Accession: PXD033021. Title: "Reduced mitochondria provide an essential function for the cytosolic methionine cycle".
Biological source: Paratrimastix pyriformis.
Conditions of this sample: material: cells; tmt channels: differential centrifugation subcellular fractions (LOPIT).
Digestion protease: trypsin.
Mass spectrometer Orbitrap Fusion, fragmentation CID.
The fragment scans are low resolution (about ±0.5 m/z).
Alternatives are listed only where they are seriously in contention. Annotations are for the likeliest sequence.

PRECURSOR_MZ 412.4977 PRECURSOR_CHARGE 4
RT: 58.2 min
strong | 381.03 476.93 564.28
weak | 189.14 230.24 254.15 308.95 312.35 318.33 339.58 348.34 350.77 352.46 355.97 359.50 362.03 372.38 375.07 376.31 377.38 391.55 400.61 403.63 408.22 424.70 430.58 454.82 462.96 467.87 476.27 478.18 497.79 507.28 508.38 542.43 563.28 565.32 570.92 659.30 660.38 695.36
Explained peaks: 376.31 -> y1 +K(tmt), 507.28 -> y2 +M, 564.28 -> y3 +G, 695.36 -> y4 +M, 348.34 -> y4++, 476.93 -> b4++, 318.33 -> b4+++, 542.43 -> b5++ +M, 570.92 -> b6++ +G, 381.03 -> b6+++, 467.87 -> b4-H2O++, 377.38 -> y1 iso1, 508.38 -> y2 iso1, 565.32 -> y3 iso1
Sequences that fit:
1. (tmt)-K(tmt)IDHMGMK(tmt) (0.99)
Mods: a TMT 6/10/11-plex tag on the N-terminus, a TMT 6/10/11-plex tag on K1 and a TMT 6/10/11-plex tag on K8
Elemental formula: C64[13C]12H130N15[15N]3O17S2
Calculated monoisotopic mass: 1645.9616 Da
Mass error: +0.0 ppm
Explained intensity: 75%
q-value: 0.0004
Protein: Vacuolar protein sorting 26 (Vps26) (PAPYR_9105, A0ABQ8U997)
Residues: 63-70